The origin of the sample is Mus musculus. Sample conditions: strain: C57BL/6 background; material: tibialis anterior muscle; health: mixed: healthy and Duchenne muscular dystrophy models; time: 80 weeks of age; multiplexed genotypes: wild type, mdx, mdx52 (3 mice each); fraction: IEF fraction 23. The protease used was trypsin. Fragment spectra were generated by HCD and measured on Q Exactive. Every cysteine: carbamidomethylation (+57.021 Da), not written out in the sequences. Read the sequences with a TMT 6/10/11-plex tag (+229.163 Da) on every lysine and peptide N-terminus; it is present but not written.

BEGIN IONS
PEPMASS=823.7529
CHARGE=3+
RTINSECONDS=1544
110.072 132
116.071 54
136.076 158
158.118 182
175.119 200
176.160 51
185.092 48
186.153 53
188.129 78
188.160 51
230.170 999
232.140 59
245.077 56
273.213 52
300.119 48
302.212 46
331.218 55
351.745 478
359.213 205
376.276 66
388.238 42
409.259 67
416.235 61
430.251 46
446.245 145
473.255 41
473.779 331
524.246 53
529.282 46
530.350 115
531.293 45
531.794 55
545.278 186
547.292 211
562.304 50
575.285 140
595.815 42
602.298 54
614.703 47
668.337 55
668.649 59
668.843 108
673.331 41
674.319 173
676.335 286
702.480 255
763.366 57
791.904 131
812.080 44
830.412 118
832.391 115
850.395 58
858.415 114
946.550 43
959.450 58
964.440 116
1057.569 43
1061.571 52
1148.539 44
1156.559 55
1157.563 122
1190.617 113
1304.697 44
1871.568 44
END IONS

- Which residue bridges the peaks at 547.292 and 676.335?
  The gap is 129.043, which matches glutamate (E), residue mass 129.043.

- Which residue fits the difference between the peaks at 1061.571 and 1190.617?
  The distance between the peaks is 129.046, which fits the residue mass of glutamate (E), 129.043.

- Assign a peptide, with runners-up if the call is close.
  1. ESTESSNTTIEDEDVKAR [secure]

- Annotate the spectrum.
  175.12: y1, 302.21: y3^2, 702.48: y4, 351.75: y4^2, 409.26: y5^2, 946.55: y6, 473.78: y6^2, 1061.57: y7, 531.29: y7^2, 1190.62: y8, 595.82: y8^2, 359.21: b1, 446.25: b2, 547.29: b3, 676.34: b4, 763.37: b5, 850.40: b6, 964.44: b7, 529.28: b3-H2O, 832.39: b6-H2O, 1148.54: b9-H2O, 331.22: a1, 245.08: internal-ED, 230.17: tag ion, 531.79: y7^2 iso1

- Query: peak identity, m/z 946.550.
  mz=946.550; ion=y6; description=the last 6 residues (EDVKAR), charge 1+